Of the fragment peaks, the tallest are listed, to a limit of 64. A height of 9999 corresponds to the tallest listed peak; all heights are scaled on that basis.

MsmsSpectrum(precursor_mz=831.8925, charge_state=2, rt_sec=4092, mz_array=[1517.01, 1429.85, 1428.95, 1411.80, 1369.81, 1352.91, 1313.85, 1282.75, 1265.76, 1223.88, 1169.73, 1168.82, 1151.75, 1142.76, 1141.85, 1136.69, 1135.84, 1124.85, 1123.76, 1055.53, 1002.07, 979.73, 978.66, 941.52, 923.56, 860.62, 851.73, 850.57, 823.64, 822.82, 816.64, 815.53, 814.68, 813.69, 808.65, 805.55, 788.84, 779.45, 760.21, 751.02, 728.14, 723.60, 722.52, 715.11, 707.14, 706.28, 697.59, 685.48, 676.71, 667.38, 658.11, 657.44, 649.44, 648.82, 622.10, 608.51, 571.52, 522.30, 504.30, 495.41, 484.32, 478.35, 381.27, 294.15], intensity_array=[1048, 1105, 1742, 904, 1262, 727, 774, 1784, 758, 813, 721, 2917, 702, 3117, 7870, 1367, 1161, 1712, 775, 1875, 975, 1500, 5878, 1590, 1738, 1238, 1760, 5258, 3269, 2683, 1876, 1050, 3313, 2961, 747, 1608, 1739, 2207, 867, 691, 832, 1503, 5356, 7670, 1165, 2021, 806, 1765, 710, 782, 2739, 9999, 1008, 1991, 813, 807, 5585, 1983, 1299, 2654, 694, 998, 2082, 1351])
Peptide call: SFDGDYKQNINSFK
Estimated confidence: 0.99
Lower-ranked matches: n/a
Modified residues: none; Formula: C74H107N19O25; Theoretical neutral mass: 1661.7686 Da; Precursor mass error: +1.1 ppm; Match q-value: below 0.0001; Protein: Ferrichrome ABC transporter lipoprotein (NWMN_2078, A0A0H3K9U6); Location: 145-158; Taxon: Staphylococcus aureus
Fragment annotation: y3+ 381.27; y4-NH3+ 478.35; y4+ 495.41; b5-H2O+ 504.30; b5+ 522.30; y9++ 571.52; y5+ 608.51; y11++ 657.44; b6-H2O+ 667.38; b6+ or b12++ 685.48; y12++ 715.11; y6+ 722.52; y6+ iso1 723.60; y7+ 850.57; y7+ iso1 851.73; b8-H2O+ 923.56; b8+ 941.52; y8+ 978.66; y8+ iso1 979.73; b9+ 1055.53; y9-H2O+ 1123.76; y9+ 1141.85; y9+ iso1 1142.76; b10-NH3+ 1151.75; b11-NH3+ 1265.76; b11+ 1282.75; y11+ 1313.85; b12-NH3+ 1352.91; b12+ 1369.81; y12-NH3+ 1411.80; y12+ 1428.95; y12+ iso1 1429.85

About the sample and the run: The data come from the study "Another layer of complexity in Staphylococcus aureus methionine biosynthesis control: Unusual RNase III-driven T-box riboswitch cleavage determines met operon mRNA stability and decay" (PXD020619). Sample from Staphylococcus aureus subsp. aureus str. Newman. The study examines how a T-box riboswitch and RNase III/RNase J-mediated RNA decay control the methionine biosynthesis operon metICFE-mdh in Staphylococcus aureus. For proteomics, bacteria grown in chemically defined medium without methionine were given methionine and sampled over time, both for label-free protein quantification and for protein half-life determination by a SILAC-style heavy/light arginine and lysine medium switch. For digestion, trypsin was used. MS/MS fragmentation: CID. Fragment m/z values are accurate only to about 0.5.